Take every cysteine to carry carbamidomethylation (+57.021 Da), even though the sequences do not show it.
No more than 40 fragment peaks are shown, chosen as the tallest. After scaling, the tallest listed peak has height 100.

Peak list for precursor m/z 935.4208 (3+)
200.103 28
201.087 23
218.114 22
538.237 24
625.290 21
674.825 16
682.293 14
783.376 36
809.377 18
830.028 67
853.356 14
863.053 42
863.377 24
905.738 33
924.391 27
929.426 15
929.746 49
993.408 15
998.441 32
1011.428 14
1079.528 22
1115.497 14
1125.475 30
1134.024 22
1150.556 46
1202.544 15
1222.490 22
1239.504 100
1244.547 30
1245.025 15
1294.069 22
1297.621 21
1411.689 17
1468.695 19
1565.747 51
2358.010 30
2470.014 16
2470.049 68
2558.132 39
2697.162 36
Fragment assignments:
218.114,y2
809.377,y7
1079.528,y9
1150.556,y10
1297.621,y11
1411.689,y12
1468.695,y13
1565.747,y14
783.376,y14^2+
1134.024,y22^2+
1202.544,y23^2+
538.237,b6
682.293,b8
853.356,b10
924.391,b11
1011.428,b12
1125.475,b13
1239.504,b14
863.377,b19^2+
998.441,b21^2+
1115.497,b23^2+
1244.547,b25^2+
1294.069,b26^2+
200.103,y2-H2O
201.087,y2-NH3
993.408,b12-H2O
1222.490,b14-NH3
2470.049,b25-H2O
2697.162,b27-H2O
929.426,precursor-H2O^3+
929.746,precursor-NH3^3+
Call: GGQASHGSGNASNNPGNFANRPHEEVQA
Confidence: firm
Modifications: none | Formula: C113H170N42O43 | Backbone bonds with an ion: 17 of 27 | Source protein: Conidiation-specific protein 10 (SMACR_03018, A0A8S8ZJL9) | Location: 27-54 | Organism: Sordaria macrospora | Precursor neutral mass: 2803.241 Da | Termini: one end was not made by the enzyme | Order taken from the database: G1-S5, G7-S8, G9-N10, N20-R21, P22-H23, Q27-A28

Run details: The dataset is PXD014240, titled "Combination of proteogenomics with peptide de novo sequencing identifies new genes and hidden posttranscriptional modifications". The material is from Sordaria macrospora. The sample: strain: R19027 (wild type); genotype: wild type; genome: PRJNA391581; material: mycelium; time: 7 days; medium: BMM liquid medium; method: trypsin digestion, pH 8. Enzyme used for proteolysis: trypsin.